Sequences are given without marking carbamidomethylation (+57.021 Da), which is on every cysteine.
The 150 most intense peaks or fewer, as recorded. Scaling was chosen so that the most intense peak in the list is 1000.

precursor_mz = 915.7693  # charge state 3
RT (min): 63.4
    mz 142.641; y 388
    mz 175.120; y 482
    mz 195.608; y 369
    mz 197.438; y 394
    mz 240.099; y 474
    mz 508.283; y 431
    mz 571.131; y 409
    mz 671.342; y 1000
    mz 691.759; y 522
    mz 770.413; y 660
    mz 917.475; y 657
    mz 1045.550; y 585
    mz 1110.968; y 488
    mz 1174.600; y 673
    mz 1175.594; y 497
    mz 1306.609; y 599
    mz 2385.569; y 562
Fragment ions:
- 671.342: y5
- 1174.600: y9
- 770.413: y6
- 917.475: y7
- 1045.550: y8
- 1175.594: y9 M+1
- 1110.968: b20-17^2
- 175.120: y1
- 508.283: b4
ID: KELHSSGSTAQENAMEQFVYAYVR (90%)
Molecular formula: C119H181N33O40S | Monoisotopic mass: 2744.2864 Da | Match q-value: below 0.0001 | Organism: Mycobacterium tuberculosis | Observed mass: 2744.286 Da | Order taken from the database: K1-H4, S5-M15, Y20-V23

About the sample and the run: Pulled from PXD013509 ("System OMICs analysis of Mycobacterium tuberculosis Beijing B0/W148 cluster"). Biological source: Mycobacterium tuberculosis. Conditions of this sample: material: cells; medium: Middlebrook 7H9 with OADC; extract: whole-cell lysate, in-gel trypsin digest. Protease: trypsin. Measurements were performed with Q Exactive as the instrument.